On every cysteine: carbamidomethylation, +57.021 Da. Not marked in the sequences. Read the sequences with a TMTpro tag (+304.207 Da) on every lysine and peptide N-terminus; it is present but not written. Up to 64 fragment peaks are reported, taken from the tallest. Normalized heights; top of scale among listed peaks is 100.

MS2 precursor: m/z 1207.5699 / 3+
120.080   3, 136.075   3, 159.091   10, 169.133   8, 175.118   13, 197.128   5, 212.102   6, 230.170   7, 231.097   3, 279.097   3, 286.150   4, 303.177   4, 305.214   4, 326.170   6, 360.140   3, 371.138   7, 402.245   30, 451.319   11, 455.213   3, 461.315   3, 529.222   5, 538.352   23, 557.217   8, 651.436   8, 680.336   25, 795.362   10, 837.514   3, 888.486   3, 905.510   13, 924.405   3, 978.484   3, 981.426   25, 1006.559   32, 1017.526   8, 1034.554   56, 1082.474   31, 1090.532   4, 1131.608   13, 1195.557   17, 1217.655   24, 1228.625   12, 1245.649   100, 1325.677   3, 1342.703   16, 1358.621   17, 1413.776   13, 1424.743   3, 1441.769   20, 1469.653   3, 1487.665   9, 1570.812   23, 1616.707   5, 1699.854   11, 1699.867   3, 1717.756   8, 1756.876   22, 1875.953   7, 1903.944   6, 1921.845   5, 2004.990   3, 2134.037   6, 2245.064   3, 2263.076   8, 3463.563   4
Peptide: RVSGSNEPNPVEEGFTEEYLTGEDYDVQR
How sure: 0.99
Modifications: only the fixed ones
Monoisotopic mass: 3619.6875 Da
Mass error: +0.1 ppm
Matched intensity: 88%
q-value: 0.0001
Residues the ladder does not order: V2-N6, Y25-D26
Interpreted peaks: 175.12: y1; 303.18: y2; 402.25: y3; 680.34: y5; 795.36: y6; 924.41: y7; 981.43: y8; 1082.47: y9; 1195.56: y10; 1358.62: y11; 1487.67: y12; 1616.71: y13; 1717.76: y14; 1921.85: y16; 461.32: b1; 905.51: b6; 1034.55: b7; 1131.61: b8; 1245.65: b9; 1342.70: b10; 1441.77: b11; 1570.81: b12; 1699.85: b13; 1756.88: b14; 1903.94: b15; 2004.99: b16; 2134.04: b17; 2263.08: b18; 286.15: y2-NH3; 1469.65: y12-H2O; 888.49: b6-NH3; 1017.53: b7-NH3; 1228.63: b9-NH3; 1325.68: b10-NH3; 1424.74: b11-NH3; 2245.06: b18-H2O; 1006.56: a7; 1217.66: a9; 1413.78: a11; 1875.95: a15; 169.13: int PV-CO; 197.13: int PV; 212.10: int PN; 231.10: int TE; 279.10: int DY; 326.17: int PVE; 360.14: int TEE; 455.21: int PVEE; 120.08: imm F; 136.08: imm Y; 305.21: whole tag

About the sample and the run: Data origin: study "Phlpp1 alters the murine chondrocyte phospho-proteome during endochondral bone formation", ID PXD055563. The material is from Mus musculus. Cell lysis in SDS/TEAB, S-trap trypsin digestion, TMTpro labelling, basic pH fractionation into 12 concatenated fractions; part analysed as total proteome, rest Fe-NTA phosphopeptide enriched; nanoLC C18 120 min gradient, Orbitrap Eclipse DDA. Recorded for this sample: material: chondrocytes; extract: total protein (unenriched); fraction: 07. The sample was digested using trypsin.